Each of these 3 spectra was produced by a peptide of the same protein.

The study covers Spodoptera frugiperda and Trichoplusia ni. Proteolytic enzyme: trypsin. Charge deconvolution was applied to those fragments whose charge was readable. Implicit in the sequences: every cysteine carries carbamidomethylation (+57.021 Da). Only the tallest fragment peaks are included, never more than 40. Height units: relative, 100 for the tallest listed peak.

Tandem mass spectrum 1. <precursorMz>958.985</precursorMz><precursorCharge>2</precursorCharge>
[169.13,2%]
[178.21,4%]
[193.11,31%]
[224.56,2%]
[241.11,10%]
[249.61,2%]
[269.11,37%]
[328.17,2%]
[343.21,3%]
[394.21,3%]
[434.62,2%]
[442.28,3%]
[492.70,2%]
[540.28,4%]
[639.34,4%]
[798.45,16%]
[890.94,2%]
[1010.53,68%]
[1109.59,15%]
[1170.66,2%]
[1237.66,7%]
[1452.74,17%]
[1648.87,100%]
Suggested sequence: HMPVSQQVPDNLEVAPR - 0.99
Ion assignments: a2 241.11 | b2 269.11 | y3 343.21 | y4 442.28 | internal PVSQQ 540.28 | internal PVSQQV 639.34 | y7 798.45 | y9 1010.53 | y10 1109.59 | y11 1237.66 | y13 1452.74 | y15 1648.87

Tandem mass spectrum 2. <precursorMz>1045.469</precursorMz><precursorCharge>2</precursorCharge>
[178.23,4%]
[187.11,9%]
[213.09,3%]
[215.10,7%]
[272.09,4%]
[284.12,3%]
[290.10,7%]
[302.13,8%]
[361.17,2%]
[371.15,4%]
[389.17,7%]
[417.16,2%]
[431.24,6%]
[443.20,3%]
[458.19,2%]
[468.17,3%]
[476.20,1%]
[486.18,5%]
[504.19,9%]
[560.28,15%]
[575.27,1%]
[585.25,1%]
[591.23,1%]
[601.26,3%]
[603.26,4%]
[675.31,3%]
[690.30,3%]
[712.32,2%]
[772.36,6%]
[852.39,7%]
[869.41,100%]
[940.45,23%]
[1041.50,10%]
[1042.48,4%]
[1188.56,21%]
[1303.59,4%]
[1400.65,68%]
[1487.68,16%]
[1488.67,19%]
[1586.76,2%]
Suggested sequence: DVSSDVSPDFTAPPDEQQR - 0.99
Ion assignments: a2 187.11 | internal PD 213.09 | b2 215.10 | internal SSD-H2O 272.09 | b3-H2O 284.12 | internal SSD 290.10 | b3 302.13 | a4 361.17 | b4-H2O 371.15 | b4 389.17 | y3 431.24 | a5 476.20 | b5-H2O 486.18 | b5 504.19 | y4 560.28 | a6 575.27 | b6-H2O 585.25 | b6 603.26 | y5 675.31 | b7 690.30 | y6 772.36 | y7-NH3 852.39 | y7 869.41 | y8 940.45 | y9 1041.50 | y10 1188.56 | y11 1303.59 | y12 1400.65 | y13 1487.68 | y13 M+1 1488.67

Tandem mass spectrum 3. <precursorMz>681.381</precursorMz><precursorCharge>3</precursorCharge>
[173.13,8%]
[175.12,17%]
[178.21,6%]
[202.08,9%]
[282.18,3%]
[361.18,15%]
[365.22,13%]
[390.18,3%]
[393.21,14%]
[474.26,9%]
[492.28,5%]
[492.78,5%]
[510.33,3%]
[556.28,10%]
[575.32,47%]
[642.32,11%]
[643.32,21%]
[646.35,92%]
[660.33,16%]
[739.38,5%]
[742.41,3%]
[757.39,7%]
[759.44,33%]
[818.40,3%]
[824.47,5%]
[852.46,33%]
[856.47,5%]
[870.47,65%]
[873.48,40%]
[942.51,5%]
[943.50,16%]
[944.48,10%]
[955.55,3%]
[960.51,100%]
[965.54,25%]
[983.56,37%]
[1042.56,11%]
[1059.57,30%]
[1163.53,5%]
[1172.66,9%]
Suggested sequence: QPALYSPLLVSNLATLADR - 0.99
Ion assignments: y1 175.12 | internal SN 202.08 | internal PAL 282.18 | y3 361.18 | b4-NH3 393.21 | y4 474.26 | internal PLLVS 510.33 | b5-NH3 556.28 | y5 575.32 | b6-H2O 642.32 | b6-NH3 643.32 | y6 646.35 | b6 660.33 | b7-H2O 739.38 | y7-NH3 742.41 | b7 757.39 | y7 759.44 | b8-H2O 852.46 | b8 870.47 | y8 873.48 | y9-H2O 942.51 | y9-NH3 943.50 | y9 960.51 | b9-H2O 965.54 | b9 983.56 | y10-NH3 1042.56 | y10 1059.57 | y11 1172.66

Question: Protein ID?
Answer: Protein transport protein sec16 (LOC113494061, A0A7E5VI51, Trichoplusia ni).